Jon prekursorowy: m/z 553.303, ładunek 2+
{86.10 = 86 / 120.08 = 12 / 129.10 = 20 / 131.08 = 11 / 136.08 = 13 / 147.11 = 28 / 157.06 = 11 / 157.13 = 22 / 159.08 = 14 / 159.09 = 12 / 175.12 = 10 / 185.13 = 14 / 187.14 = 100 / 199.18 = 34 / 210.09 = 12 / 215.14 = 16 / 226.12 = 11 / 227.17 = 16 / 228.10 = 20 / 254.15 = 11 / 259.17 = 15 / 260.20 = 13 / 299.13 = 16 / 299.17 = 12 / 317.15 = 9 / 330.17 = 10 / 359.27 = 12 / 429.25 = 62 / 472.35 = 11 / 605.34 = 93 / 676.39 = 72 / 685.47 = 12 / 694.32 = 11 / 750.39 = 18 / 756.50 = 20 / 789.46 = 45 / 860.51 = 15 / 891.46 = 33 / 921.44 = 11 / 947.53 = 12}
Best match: SDM(ox)ANVIVIK - 90%
Modifications: oxidation on M3; Molecular formula: C47H84N12O16S; Monoisotopic mass: 1104.5849 Da; Intensity explained: 19%; Protein match: 3-hydroxyisobutyryl-CoA hydrolase (SMACR_02624, A0A8S9A3M2); Species: Sordaria macrospora; Precursor neutral mass: 1104.591 Da
What each peak is:
147.11 y1
260.20 y2
359.27 y3
472.35 y4
756.50 y7
129.10 y1-H2O
86.10 imm L/I

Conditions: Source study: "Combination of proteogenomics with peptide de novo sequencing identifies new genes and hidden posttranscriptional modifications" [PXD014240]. The analysed material came from Sordaria macrospora. The sample: strain: R19027 (wild type); genotype: wild type; genome: PRJNA391581; material: mycelium; time: 7 days; medium: BMM liquid medium; method: trypsin digestion, pH 8. Enzyme: trypsin.